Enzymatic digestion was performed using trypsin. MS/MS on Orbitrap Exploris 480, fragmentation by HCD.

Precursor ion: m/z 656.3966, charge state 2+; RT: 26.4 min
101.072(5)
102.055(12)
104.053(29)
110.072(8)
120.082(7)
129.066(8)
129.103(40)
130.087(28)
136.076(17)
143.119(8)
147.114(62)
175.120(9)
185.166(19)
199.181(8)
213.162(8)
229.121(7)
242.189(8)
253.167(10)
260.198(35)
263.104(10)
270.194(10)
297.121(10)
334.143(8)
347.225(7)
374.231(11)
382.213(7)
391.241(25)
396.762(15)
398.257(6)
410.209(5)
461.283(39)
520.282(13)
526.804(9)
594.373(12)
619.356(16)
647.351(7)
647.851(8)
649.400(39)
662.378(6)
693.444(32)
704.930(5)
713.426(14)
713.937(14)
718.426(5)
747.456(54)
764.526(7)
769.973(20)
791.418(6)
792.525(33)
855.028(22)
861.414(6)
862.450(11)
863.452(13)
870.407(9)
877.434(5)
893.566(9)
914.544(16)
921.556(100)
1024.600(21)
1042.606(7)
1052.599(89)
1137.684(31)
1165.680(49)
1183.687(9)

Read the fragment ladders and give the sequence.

Neutral mass 1310.779 Da (precursor m/z 656.3966, 2+).

y ions, from the C-terminus, starting at water plus a proton (19.018):
y1 147.114: +128.096 = K
y2 260.198: +113.084 = L/I
y3 391.241: +131.043 = M
y4 520.282: +129.041 = E
y5 619.356: +99.074 = V
y6 718.426: +99.070 = V
y8 914.544: +196.118 = a mass that would fit P + V
y9 1042.606: +128.062 = Q
MH+ - last y ion: 269.18 = a mass that would fit L/I + R

b series | from N-terminus | start H+ (1.007):
b2 270.194: +269.187 = a mass that would fit L/I + R
b3 398.257: +128.063 = Q
b5 594.373: +196.116 = a mass that would fit P + V
b6 693.444: +99.071 = V
b8 921.556: +228.112 = a mass that would fit D + L/I, or E + V, or M + P
b9 1052.599: +131.043 = M
b10 1165.680: +113.081 = L/I
Going from the last b ion to the whole peptide (MH+ minus water): 128.10 = K

Putting the steps together: <gap 269.187>Q<gap 196.116>VVEMLK. This is not a full sequence. L = Leu or Ile.

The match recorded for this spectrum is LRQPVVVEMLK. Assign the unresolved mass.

Gap 269.187 -> LR (269.185)
Gap 196.116 -> PV (196.121)
Total: 1310.774 Da calculated, 1310.779 Da from the precursor.

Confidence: very strong
Ion assignments: 101.072: immonium Q, 102.055: immonium E, 104.053: immonium M, 129.103: y1-H2O, 130.087: y1-NH3, 147.114: y1, 229.121: internal VE, 242.189: y2-H2O, 253.167: b2-NH3, 260.198: y2, 270.194: b2, 347.225: b6^2+, 391.241: y3, 396.762: b7^2+, 398.257: b3, 461.283: b8^2+, 520.282: y4, 526.804: b9^2+, 594.373: b5, 619.356: y5, 693.444: b6, 718.426: y6, 893.566: a8, 914.544: y8, 921.556: b8, 1024.600: y9-H2O, 1042.606: y9, 1052.599: b9, 1137.684: a10, 1165.680: b10